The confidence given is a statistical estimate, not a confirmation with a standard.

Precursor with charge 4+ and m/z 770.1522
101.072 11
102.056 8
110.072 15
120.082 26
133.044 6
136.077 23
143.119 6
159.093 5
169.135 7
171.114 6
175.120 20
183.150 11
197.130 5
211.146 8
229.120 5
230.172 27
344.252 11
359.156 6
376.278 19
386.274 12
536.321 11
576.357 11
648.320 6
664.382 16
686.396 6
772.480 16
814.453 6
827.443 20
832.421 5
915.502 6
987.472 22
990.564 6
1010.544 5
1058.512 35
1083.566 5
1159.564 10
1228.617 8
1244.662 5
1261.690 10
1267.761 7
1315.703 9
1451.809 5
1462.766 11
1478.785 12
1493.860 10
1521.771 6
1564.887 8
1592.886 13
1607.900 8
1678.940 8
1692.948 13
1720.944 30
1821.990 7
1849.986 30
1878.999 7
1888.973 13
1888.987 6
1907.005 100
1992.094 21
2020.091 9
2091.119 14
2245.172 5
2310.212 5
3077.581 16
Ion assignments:
y1: 175.12
y4: 536.32
y5: 664.38
y6: 827.44
y7: 987.47
y8: 1058.51
y10: 1228.62
b1: 386.27
b7: 990.56
b9: 1261.69
b12: 1592.89
b13: 1720.94
b14: 1849.99
b15: 1907.01
b16: 2020.09
b16^2: 1010.54
b17: 2091.12
b9-17: 1244.66
b10-17: 1315.70
b11-17: 1462.77
b15-18: 1888.99
a12: 1564.89
a13: 1692.95
a14: 1821.99
a15: 1879.00
a16: 1992.09
precursor: 3077.58
int. GI-28: 143.12
int. GI: 171.11
immonium Q: 101.07
immonium E: 102.06
immonium F: 120.08
immonium C(cam): 133.04
immonium Y: 136.08
whole tag: 230.17
Candidates, best first:
1) (tmt)-RPPPPTDRDAFLQEGIAC(cam)YQTFLR (0.99)
Modifications: a TMT 6/10/11-plex tag on the N-terminus and carbamidomethylation on C18 | Chemical formula: C135[13C]4H214N37[15N]O39S | Theoretical neutral mass: 3076.5756 Da | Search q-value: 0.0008 | Precursor neutral mass: 3076.580 Da | Order not fixed by the main ion series: P2-D7, R8-D9, A10-L12, T21-L23

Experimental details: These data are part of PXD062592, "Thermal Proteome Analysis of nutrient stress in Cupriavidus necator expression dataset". Material from Cupriavidus necator H16 was analysed. The sample: strain: H16; material: cells. Protease used: trypsin. Instrument for these spectra: Q Exactive. Processing: isotope clusters collapsed and converted to charge 1; other peaks left as measured.